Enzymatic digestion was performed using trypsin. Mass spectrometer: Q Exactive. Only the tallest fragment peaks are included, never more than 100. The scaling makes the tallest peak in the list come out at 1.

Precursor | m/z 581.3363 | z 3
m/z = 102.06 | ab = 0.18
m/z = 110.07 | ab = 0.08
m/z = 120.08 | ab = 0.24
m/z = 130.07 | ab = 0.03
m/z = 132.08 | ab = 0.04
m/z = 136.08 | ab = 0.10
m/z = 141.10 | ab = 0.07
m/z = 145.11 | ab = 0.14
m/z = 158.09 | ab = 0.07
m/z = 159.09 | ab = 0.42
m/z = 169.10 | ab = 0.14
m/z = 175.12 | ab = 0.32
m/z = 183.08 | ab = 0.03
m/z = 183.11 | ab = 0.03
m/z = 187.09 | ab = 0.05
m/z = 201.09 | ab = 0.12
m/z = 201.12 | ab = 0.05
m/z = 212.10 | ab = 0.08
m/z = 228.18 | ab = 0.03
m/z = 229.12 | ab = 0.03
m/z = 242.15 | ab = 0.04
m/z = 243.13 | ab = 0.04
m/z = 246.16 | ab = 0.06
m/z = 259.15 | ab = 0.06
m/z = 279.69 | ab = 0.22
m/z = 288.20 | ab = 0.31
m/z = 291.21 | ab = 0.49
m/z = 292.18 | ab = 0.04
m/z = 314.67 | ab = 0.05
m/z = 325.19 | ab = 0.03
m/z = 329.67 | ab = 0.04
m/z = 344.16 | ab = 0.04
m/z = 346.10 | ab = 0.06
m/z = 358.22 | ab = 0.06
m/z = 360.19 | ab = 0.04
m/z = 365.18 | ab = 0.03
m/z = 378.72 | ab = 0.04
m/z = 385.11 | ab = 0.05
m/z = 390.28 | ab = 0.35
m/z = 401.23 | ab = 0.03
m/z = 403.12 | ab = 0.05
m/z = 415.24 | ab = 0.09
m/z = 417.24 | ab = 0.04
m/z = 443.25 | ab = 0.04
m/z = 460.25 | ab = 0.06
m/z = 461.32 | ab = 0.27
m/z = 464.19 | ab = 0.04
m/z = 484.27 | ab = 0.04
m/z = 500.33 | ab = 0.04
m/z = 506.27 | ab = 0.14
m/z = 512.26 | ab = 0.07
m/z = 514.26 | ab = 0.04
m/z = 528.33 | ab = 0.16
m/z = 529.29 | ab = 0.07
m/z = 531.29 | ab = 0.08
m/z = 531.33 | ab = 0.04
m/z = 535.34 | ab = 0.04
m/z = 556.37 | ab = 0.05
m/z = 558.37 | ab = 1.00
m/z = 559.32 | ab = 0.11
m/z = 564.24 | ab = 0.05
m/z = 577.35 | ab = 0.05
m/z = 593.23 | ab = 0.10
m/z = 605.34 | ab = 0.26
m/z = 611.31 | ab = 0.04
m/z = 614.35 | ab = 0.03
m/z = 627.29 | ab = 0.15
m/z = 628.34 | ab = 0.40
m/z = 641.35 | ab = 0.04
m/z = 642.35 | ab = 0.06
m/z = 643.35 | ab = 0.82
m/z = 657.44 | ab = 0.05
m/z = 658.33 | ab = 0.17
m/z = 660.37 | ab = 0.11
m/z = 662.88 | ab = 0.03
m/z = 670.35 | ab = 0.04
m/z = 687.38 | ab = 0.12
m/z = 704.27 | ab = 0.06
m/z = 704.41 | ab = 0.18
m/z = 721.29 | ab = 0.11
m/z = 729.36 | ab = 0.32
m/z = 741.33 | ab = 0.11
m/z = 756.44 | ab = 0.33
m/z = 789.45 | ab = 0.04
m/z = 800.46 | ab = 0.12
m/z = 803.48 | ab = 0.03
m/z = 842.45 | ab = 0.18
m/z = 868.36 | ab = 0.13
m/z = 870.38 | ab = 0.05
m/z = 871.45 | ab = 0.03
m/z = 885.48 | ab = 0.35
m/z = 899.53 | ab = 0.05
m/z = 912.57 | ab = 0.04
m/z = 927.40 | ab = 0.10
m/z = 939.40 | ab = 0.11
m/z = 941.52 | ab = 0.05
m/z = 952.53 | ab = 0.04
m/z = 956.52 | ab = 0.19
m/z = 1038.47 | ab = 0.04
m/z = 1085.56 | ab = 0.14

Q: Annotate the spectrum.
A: 291.21: y1 +K[iTRAQ4plex]; 390.28: y2 +V; 461.32: y3 +A; 558.37: y4 +P; 279.69: y4²⁺; 657.44: y5 +V; 259.15: b1 +[iTRAQ4plex]-N; 358.22: b2 +V; 415.24: b3 +G; 528.33: b4 +L; 643.35: b5 +D; 756.44: b6 +I; 885.48: b7 +E; 956.52: b8 +A; 1085.56: b9 +E; 500.33: a4; 102.06: immonium E; 145.11: tag ion

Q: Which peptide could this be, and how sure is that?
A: [iTRAQ4plex]-NVGLDIEAEVPAVK[iTRAQ4plex] 99%

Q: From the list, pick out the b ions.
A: b1, b2, b3, b4, b5, b6, b7, b8 and b9.